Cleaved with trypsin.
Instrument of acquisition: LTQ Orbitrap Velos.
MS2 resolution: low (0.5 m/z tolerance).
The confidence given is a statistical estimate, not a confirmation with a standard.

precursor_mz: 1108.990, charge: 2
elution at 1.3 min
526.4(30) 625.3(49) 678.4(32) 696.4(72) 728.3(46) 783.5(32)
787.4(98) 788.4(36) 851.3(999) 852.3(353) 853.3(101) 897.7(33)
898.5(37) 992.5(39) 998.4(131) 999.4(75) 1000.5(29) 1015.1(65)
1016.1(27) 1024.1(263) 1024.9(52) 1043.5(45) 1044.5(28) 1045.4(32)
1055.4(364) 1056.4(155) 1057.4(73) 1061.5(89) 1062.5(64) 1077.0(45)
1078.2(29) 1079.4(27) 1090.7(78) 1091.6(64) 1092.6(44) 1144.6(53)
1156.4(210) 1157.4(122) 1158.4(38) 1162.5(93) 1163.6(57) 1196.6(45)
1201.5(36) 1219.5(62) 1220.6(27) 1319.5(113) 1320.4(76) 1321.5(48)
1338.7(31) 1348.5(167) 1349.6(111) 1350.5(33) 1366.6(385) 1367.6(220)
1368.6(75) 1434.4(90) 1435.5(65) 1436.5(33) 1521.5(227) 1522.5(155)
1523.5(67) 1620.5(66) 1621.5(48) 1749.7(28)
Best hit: GLPVTEVSDYTGFPEMM(ox)DGR, 50%; alternatively GLPVTEVSDYTGFPEM(ox)MDGR, 45%
The peaks do not settle the modification site.
Measured neutral mass: 2215.965 Da
Ion assignments for the first candidate: 625.3 = y5, 678.4 = b7-H2O, 696.4 = b7, 783.5 = b8, 851.3 = y7, 852.3 = y7 isotope, 898.5 = b9, 998.4 = y8, 999.4 = y8 isotope, 1024.1 = y18++, 1043.5 = b10-H2O, 1055.4 = y9, 1056.4 = y9 isotope, 1061.5 = b10, 1062.5 = b10 isotope, 1144.6 = b11-H2O, 1156.4 = y10, 1157.4 = y10 isotope, 1162.5 = b11, 1163.6 = b11 isotope, 1201.5 = b12-H2O, 1219.5 = b12, 1220.6 = b12 isotope, 1319.5 = y11, 1320.4 = y11 isotope, 1338.7 = a13, 1348.5 = b13-H2O, 1349.6 = b13-H2O isotope, 1366.6 = b13, 1367.6 = b13 isotope, 1434.4 = y12, 1435.5 = y12 isotope, 1521.5 = y13, 1522.5 = y13 isotope, 1749.7 = y15